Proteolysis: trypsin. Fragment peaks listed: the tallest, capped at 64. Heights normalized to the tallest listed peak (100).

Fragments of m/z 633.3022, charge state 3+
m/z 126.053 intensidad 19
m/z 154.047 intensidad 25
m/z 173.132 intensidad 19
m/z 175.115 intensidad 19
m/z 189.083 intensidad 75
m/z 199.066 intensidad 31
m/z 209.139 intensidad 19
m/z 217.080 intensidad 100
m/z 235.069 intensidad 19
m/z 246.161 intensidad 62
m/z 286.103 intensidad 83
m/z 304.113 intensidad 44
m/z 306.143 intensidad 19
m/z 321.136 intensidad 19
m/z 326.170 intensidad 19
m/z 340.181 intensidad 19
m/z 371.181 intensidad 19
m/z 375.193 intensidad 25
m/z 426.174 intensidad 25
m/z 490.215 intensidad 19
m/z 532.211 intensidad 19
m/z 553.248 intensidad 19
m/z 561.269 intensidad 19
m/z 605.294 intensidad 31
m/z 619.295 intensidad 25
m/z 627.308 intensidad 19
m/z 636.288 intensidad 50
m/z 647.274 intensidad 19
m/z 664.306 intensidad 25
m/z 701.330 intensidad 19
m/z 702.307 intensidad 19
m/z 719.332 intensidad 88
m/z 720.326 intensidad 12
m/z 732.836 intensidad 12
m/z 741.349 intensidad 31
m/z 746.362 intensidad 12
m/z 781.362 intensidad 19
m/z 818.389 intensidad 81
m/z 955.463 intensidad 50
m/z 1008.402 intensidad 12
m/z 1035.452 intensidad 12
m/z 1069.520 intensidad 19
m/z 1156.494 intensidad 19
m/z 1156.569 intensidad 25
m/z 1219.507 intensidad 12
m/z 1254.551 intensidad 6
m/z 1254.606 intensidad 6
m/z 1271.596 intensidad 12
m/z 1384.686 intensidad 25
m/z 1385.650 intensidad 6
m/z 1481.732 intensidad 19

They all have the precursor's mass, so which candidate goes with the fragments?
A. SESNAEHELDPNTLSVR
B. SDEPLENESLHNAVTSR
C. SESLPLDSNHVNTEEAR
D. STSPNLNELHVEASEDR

The answer is C. b and y ions that find a matching peak: 3 for A, 1 for B, 16 for C and 2 for D.

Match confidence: 0.99
Fragment annotation:
175.115	y1
189.083	a2
199.066	b2-18
217.080	b2
246.161	y2
286.103	b3-18
304.113	b3
326.170	int. PLD
375.193	y3
605.294	y5
627.308	precursor-18^3
636.288	y11^2
664.306	int. PLDSNH
701.330	y6-18
702.307	y6-17
719.332	y6
720.326	y6 isotope
732.836	y13-17^2
741.349	y13^2
818.389	y7
955.463	y8
1069.520	y9
1156.569	y10
1254.551	y11-17
1271.596	y11
1384.686	y12
1481.732	y13